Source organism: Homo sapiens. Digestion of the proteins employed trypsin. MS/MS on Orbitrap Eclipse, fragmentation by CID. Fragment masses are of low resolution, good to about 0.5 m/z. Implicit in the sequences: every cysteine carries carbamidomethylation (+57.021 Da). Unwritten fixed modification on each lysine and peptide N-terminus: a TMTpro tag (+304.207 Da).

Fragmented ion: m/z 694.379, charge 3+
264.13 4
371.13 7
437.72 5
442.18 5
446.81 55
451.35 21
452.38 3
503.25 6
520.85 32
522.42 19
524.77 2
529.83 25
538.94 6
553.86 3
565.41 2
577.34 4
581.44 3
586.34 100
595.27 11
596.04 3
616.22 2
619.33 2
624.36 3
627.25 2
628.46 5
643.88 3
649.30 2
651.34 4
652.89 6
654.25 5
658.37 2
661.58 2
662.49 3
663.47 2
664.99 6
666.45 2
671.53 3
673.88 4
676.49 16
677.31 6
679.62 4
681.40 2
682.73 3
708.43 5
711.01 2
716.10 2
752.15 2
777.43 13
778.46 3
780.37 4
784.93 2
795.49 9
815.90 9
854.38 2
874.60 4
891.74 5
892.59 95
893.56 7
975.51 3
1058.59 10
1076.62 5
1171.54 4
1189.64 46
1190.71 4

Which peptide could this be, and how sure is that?
* VDEEPTTLPSGEAK (confidence 99%)

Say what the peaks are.
y1 451.35 | y2 522.42 | y3 651.34 | y4 708.43 | y5 795.49 | y6 892.59 | y6++ 446.81 | y7++ 503.25 | y8++ 553.86 | y10++ 652.89 | b4 777.43 | b6 975.51 | b7 1076.62 | b7++ 538.94 | b8 1189.64 | b12++ 780.37 | b13++ 815.90 | b7-H2O 1058.59 | b7-H2O++ 529.83 | b8-H2O++ 586.34 | b8++ or y9-H2O++ 595.27 | y1 isotope 452.38 | y6 isotope 893.56

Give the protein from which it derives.
WASH complex subunit 2A (WASHC2A, Q641Q2), residues 305 to 318 (other genes whose proteins hold it: 1).

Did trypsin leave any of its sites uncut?
The peptide contains none.